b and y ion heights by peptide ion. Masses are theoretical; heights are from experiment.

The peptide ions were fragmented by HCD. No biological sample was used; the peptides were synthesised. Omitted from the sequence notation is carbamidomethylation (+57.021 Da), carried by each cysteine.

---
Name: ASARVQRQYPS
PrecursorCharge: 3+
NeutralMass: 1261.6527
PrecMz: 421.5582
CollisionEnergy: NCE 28
ions:
- [106.050, 1, "y1"]
- [159.076, 6, "b2"]
- [193.611, 1, "b4(2+)"]
- [203.103, 24, "y2"]
- [366.166, 1, "y3"]
- [385.225, 5, "b7(2+)"]
- [386.215, 1, "b4"]
- [449.254, 31, "b8(2+)"]
- [485.283, 1, "b5"]
- [517.281, 34, "y8(2+)"]
- [530.786, 91, "b9(2+)"]
- [552.799, 56, "y9(2+)"]
- [596.315, 100, "y10(2+)"]
- [613.342, 1, "b6"]
- [650.326, 1, "y5"]
- [769.443, 1, "b7"]
- [778.384, 1, "y6"]
- [877.453, 1, "y7"]

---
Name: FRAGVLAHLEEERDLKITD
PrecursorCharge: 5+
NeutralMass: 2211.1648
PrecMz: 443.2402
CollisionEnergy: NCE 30
ions:
- [134.045, 18, "y1"]
- [188.111, 1, "b3(2+)"]
- [216.621, 5, "b4(2+)"]
- [235.092, 37, "y2"]
- [304.177, 20, "b2"]
- [348.177, 3, "y3"]
- [375.214, 8, "b3"]
- [426.746, 3, "b8(2+)"]
- [430.745, 2, "y7(2+)"]
- [432.235, 100, "b4"]
- [476.271, 2, "y4"]
- [495.267, 11, "y8(2+)"]
- [499.923, 61, "y12(3+)"]
- [523.602, 34, "y13(3+)"]
- [531.304, 29, "b5"]
- [559.788, 4, "y9(2+)"]
- [561.297, 30, "y14(3+)"]
- [589.356, 2, "y5"]
- [594.320, 3, "y15(3+)"]
- [612.330, 5, "b11(2+)"]
- [613.327, 4, "y16(3+)"]
- [624.309, 11, "y10(2+)"]
- [680.851, 19, "y11(2+)"]
- [715.425, 8, "b7"]
- [749.381, 12, "y12(2+)"]
- [784.899, 5, "y13(2+)"]
- [1247.611, 2, "y10"]
- [1360.695, 2, "y11"]

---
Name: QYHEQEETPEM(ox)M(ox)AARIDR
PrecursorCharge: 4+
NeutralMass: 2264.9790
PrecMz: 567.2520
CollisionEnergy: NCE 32
ions:
- [175.119, 34, "y1"]
- [407.862, 61, "y10(3+)"]
- [424.724, 3, "y7(2+)"]
- [429.188, 3, "b3"]
- [441.545, 4, "y11(3+)"]
- [472.691, 3, "b7(2+)"]
- [498.242, 11, "y8(2+)"]
- [558.231, 20, "b4"]
- [562.763, 14, "y9(2+)"]
- [611.289, 100, "y10(2+)"]
- [661.813, 20, "y11(2+)"]
- [686.289, 8, "b5"]
- [726.334, 11, "y12(2+)"]
- [815.332, 14, "b6"]
- [944.374, 19, "b7"]

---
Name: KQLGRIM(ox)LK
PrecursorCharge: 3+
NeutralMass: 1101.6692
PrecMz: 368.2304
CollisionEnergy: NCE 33
ions:
- [147.113, 100, "y1"]
- [257.161, 7, "b2"]
- [260.197, 31, "y2"]
- [292.187, 14, "b5(2+)"]
- [338.712, 1, "y5(2+)"]
- [348.729, 13, "b6(2+)"]
- [367.223, 17, "y6(2+)"]
- [370.245, 3, "b3"]
- [407.232, 11, "y3"]
- [422.247, 10, "b7(2+)"]
- [423.765, 49, "y7(2+)"]
- [427.266, 7, "b4"]
- [478.789, 38, "b8(2+)"]
- [487.794, 24, "y8(2+)"]
- [520.316, 8, "y4"]
- [583.367, 3, "b5"]
- [733.439, 31, "y6"]
- [843.487, 2, "b7"]
- [846.523, 15, "y7"]

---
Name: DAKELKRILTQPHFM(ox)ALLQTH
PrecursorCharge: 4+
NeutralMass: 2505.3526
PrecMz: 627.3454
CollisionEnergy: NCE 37
ions:
- [156.077, 100, "y1"]
- [187.071, 4, "b2"]
- [257.124, 18, "y2"]
- [315.166, 1, "b3"]
- [343.198, 1, "b6(2+)"]
- [385.183, 2, "y3"]
- [421.248, 2, "b7(2+)"]
- [432.926, 1, "b11(3+)"]
- [444.209, 3, "b4"]
- [488.750, 1, "y8(2+)"]
- [498.267, 3, "y4"]
- [510.963, 3, "b13(3+)"]
- [518.270, 1, "y13(3+)"]
- [557.279, 1, "y9(2+)"]
- [557.293, 1, "b5"]
- [559.986, 4, "b14(3+)"]
- [605.805, 2, "y10(2+)"]
- [608.998, 10, "b15(3+)"]
- [611.351, 7, "y5"]
- [632.677, 10, "b16(3+)"]
- [648.885, 6, "b11(2+)"]
- [650.696, 1, "y16(3+)"]
- [670.372, 3, "b17(3+)"]
- [682.388, 5, "y6"]
- [688.391, 2, "y17(3+)"]
- [697.412, 2, "b12(2+)"]
- [731.405, 5, "y18(3+)"]
- [765.941, 3, "b13(2+)"]
- [774.103, 1, "y19(3+)"]
- [829.424, 2, "y7"]
- [839.475, 2, "b14(2+)"]
- [948.512, 2, "b16(2+)"]
- [976.492, 1, "y8"]
- [1005.054, 2, "b17(2+)"]

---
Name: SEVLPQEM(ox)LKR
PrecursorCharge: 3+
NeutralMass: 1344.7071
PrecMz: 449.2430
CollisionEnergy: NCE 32
ions:
- [175.119, 11, "y1"]
- [217.082, 54, "b2"]
- [303.214, 2, "y2"]
- [316.150, 13, "b3"]
- [346.692, 1, "y5(2+)"]
- [410.721, 5, "y6(2+)"]
- [416.298, 3, "y3"]
- [429.234, 1, "b4"]
- [459.247, 100, "y7(2+)"]
- [515.789, 12, "y8(2+)"]
- [563.333, 4, "y4"]
- [565.324, 2, "y9(2+)"]
- [692.376, 15, "y5"]
- [820.435, 11, "y6"]
- [917.487, 21, "y7"]

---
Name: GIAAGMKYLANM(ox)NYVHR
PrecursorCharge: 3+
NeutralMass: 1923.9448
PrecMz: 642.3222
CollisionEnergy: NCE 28
ions:
- [171.113, 42, "b2"]
- [175.119, 20, "y1"]
- [242.150, 42, "b3"]
- [312.178, 15, "y2"]
- [313.187, 10, "b4"]
- [370.208, 2, "b5"]
- [411.246, 20, "y3"]
- [418.198, 3, "y6(2+)"]
- [475.219, 11, "y7(2+)"]
- [501.249, 3, "b6"]
- [510.738, 6, "y8(2+)"]
- [567.280, 3, "y9(2+)"]
- [574.310, 14, "y4"]
- [619.307, 8, "b12(2+)"]
- [648.811, 8, "y10(2+)"]
- [688.353, 24, "y5"]
- [712.859, 10, "y11(2+)"]
- [757.860, 3, "b14(2+)"]
- [778.379, 13, "y12(2+)"]
- [792.407, 8, "b8"]
- [806.890, 51, "y13(2+)"]
- [807.394, 44, "b15(2+)"]
- [835.388, 7, "y6"]
- [842.408, 56, "y14(2+)"]
- [877.927, 100, "y15(2+)"]
- [905.491, 6, "b9"]
- [949.431, 11, "y7"]
- [976.528, 8, "b10"]
- [1020.468, 12, "y8"]
- [1090.571, 3, "b11"]
- [1133.552, 8, "y9"]
- [1296.615, 7, "y10"]

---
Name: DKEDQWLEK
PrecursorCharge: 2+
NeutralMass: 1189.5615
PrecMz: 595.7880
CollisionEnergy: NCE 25
ions:
- [147.113, 36, "y1"]
- [244.129, 44, "b2"]
- [276.155, 35, "y2"]
- [373.172, 24, "b3"]
- [389.239, 18, "y3"]
- [401.672, 1, "b6(2+)"]
- [458.214, 1, "b7(2+)"]
- [488.199, 27, "b4"]
- [522.735, 1, "b8(2+)"]
- [538.275, 100, "y8(2+)"]
- [575.319, 19, "y4"]
- [616.257, 6, "b5"]
- [703.377, 24, "y5"]
- [802.337, 9, "b6"]
- [818.404, 38, "y6"]
- [915.421, 16, "b7"]
- [947.447, 90, "y7"]
- [1044.463, 18, "b8"]

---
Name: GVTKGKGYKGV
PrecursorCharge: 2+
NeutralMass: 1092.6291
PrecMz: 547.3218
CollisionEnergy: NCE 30
ions:
- [118.086, 1, "y1"]
- [157.097, 13, "b2"]
- [175.108, 7, "y2"]
- [258.145, 9, "b3"]
- [303.203, 14, "y3"]
- [386.240, 2, "b4"]
- [418.753, 14, "y8(2+)"]
- [443.261, 3, "b5"]
- [460.272, 100, "b9(2+)"]
- [466.266, 2, "y4"]
- [469.277, 68, "y9(2+)"]
- [488.782, 27, "b10(2+)"]
- [518.811, 6, "y10(2+)"]
- [523.287, 11, "y5"]
- [571.356, 4, "b6"]
- [651.382, 5, "y6"]
- [708.404, 39, "y7"]
- [791.441, 13, "b8"]
- [836.499, 15, "y8"]
- [919.536, 6, "b9"]
- [937.547, 20, "y9"]